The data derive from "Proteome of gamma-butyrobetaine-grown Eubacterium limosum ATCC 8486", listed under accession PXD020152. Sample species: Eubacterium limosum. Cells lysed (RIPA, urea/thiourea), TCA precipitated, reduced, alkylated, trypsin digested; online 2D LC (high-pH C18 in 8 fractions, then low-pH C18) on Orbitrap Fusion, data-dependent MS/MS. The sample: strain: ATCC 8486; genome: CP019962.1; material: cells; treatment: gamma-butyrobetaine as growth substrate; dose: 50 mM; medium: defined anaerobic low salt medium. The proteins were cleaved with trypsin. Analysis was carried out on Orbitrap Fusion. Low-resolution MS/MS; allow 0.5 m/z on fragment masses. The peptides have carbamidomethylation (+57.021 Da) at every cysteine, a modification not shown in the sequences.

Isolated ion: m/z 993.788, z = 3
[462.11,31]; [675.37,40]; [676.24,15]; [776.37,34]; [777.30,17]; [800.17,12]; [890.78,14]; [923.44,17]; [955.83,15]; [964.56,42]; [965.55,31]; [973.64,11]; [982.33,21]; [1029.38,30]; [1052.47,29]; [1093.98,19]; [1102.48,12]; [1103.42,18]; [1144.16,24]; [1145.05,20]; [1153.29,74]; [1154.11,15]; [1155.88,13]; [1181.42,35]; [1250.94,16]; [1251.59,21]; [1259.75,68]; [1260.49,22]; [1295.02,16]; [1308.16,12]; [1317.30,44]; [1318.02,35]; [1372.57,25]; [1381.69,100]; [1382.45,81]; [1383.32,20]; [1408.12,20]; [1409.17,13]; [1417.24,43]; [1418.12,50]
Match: KM[+15.9949]ESANYSDDGIATVSLEEFTNVDEAK
Estimated probability: 90%
Explained intensity: 63% | Measured neutral mass: 2978.342 Da | Residues whose order the peaks leave open: K1-V15, S16-L17, N22-V23, E25-A26
Peak identities: 462.11 = y4, 675.37 = y6, 676.24 = y6 isotope, 776.37 = y7, 777.30 = y7 isotope, 800.17 = b15^2, 923.44 = y8, 964.56 = b18^2, 1029.38 = b19^2, 1052.47 = y9, 1093.98 = b20-NH3^2 or b20-H2O^2, 1102.48 = b20^2, 1144.16 = b21-H2O^2, 1153.29 = b21^2, 1181.42 = y10, 1259.75 = b23^2, 1308.16 = b24-H2O^2, 1317.30 = b24^2, 1372.57 = b25-H2O^2, 1381.69 = y12 or b25^2, 1408.12 = b26-H2O^2, 1417.24 = b26^2